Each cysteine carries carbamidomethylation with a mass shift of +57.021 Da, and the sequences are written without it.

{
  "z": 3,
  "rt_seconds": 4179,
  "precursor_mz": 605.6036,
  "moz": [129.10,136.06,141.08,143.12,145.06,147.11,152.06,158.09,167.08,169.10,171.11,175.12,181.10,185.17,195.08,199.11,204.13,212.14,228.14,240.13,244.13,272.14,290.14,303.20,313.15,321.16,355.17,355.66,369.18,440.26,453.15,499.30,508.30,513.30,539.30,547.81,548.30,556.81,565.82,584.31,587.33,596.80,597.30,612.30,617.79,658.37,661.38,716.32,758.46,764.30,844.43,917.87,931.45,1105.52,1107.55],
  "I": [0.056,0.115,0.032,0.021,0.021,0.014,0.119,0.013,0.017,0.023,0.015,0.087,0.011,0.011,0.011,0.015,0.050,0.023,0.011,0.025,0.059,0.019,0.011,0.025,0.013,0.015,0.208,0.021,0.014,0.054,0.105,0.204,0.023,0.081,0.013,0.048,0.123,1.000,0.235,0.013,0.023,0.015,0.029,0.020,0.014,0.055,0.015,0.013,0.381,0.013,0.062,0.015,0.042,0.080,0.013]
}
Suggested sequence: SGVAS(+79.97)VESSSGEAFHVGK
Probability: 0.90
Molecular formula: C73H116N21O31P | Calculated monoisotopic mass: 1813.7884 Da | Mass error: +0.3 ppm | Intensity explained: 15% | From protein: Alpha-2-HS-glycoprotein (AHSG, P12763) | Protein's organism: Bos taurus | Observed mass: 1813.789 Da | Termini: one end was not made by the enzyme | Residues whose order the peaks leave open: S1-G2, A4-V6, G11-E12
Peak identities: y1 = 147.11 | y2 = 204.13 | y3 = 303.20 | y4 = 440.26 | y5 = 587.33 | y6 = 658.37 | y8 = 844.43 | y9 = 931.45 | y11 = 1105.52 | y12^2+ = 617.79 | b2 = 145.06 | b3 = 244.13 | y1-H2O = 129.10 | b7-H3PO4 = 612.30

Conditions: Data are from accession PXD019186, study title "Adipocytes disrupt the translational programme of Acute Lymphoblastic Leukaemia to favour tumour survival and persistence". organism=Homo sapiens. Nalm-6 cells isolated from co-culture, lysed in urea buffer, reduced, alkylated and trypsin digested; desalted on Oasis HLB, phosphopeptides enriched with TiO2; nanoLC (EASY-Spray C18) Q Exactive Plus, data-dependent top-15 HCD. Sample details: strain: Nalm-6; material: leukaemia cells isolated from co-culture; health: acute lymphoblastic leukaemia; medium: RPMI 1640 with 10% FBS; extract: phosphopeptides (TiO2 enrichment). Proteins were proteolysed with trypsin.